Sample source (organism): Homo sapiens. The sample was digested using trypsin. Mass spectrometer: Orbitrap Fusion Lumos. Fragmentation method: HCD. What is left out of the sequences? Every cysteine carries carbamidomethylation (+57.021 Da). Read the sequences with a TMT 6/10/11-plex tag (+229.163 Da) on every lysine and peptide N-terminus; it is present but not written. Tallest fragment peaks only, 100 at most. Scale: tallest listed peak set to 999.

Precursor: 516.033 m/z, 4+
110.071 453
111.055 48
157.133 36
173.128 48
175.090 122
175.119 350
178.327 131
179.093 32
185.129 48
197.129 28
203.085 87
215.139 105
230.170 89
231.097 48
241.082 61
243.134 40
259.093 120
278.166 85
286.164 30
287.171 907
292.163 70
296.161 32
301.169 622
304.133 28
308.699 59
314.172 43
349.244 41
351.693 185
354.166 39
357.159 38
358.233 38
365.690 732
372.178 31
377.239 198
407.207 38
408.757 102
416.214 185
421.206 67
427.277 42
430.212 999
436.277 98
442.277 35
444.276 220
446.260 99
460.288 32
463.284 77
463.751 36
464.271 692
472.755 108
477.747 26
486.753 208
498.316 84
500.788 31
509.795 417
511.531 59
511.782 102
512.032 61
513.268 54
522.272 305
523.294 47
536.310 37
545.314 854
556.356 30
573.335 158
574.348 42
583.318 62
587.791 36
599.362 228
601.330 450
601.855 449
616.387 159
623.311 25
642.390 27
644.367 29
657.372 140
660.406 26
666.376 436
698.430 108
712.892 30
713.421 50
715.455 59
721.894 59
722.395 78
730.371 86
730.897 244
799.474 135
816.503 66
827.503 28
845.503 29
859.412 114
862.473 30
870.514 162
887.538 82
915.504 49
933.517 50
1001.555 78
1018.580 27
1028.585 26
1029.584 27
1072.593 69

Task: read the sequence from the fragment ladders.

Taking the precursor at m/z 516.033 with its charge of 4+, we get a neutral mass of 2060.103 Da.

In the y series, reading runs from the C-terminus and begins at water plus a proton (19.018):
y1 175.119: +156.101 = R
y? 616.387: +441.268 = residues left unassigned
y? 715.455: +99.068 = V
y? 816.503: +101.048 = T
y? 887.538: +71.035 = A
y? 1018.580: +131.042 = M
Whole peptide (MH+) minus the last y ion: 1042.53 = residues left unassigned

b ions, from the N-terminus, starting at a proton (1.007):
b1 377.239: +376.232 = F with the terminal +229.16
b2 464.271: +87.032 = S
b3 601.330: +137.059 = H
b4 730.371: +129.041 = E
b5 859.412: +129.041 = E

The complement of y 1018.580 lies 184.13 from b 859.412: possibly A + L/I (order not shown)

Sequence with mass gaps: FSHEE(184.13 Da)MATV(441.268 Da)R.

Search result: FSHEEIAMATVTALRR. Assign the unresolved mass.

184.13 = IA (calculated 184.121)
441.268 = TALR (calculated 441.270)
Peptide mass: 2060.104 Da (calculated).

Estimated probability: 99%
Peak assignments: 110.071 [Imm-H] | 157.133 [int IA-CO] | 175.090 [int AM-CO] | 175.119 [y1] | 185.129 [int IA] | 203.085 [int AM] | 215.139 [int EI-CO] | 230.170 [whole tag] | 231.097 [int EE-CO] | 241.082 [int EE-H2O] | 243.134 [int EI] | 259.093 [int EE] | 292.163 [b3-H2O 2+] | 296.161 [int EIA-H2O] | 301.169 [b3 2+] | 304.133 [int MAT] | 308.699 [y5 2+] | 314.172 [int EIA] | 349.244 [a1] | 354.166 [int EEI-H2O] | 358.233 [y6 2+] | 365.690 [b4 2+] | 372.178 [int EEI] | 377.239 [b1] | 408.757 [y7 2+] | 421.206 [b5-H2O 2+] | 427.277 [y3-NH3] | 430.212 [b5 2+] | 436.277 [a2] | 442.277 [int TALR] | 444.276 [y8 2+] | 446.260 [b2-H2O] | 464.271 [b2] | 477.747 [b6-H2O 2+] | 486.753 [b6 2+] | 498.316 [y4-NH3] | 500.788 [y9-H2O 2+] | 509.795 [y9 2+] | 511.531 [parent-H2O 4+] | 511.782 [parent-NH3 4+] | 512.032 [parent-NH3 4+ 13C] | 513.268 [b7-H2O 2+] | 522.272 [b7 2+] | 536.310 [y10-H2O 2+] | 545.314 [y10 2+] | 573.335 [a3] | 583.318 [b3-H2O] | 587.791 [b8 2+] | 599.362 [y5-NH3] | 601.330 [b3] | 601.855 [y11 2+] | 616.387 [y5] | 623.311 [b9 2+] | 657.372 [y12-H2O 2+] | 666.376 [y12 2+] | 698.430 [y6-NH3] | 715.455 [y6] | 721.894 [y13-H2O 2+] | 722.395 [y13-H2O 2+ 13C] | 730.371 [b4] | 730.897 [y13 2+] | 799.474 [y7-NH3] | 816.503 [y7] | 859.412 [b5] | 870.514 [y8-NH3] | 887.538 [y8] | 1001.555 [y9-NH3] | 1018.580 [y9] | 1072.593 [y10-NH3]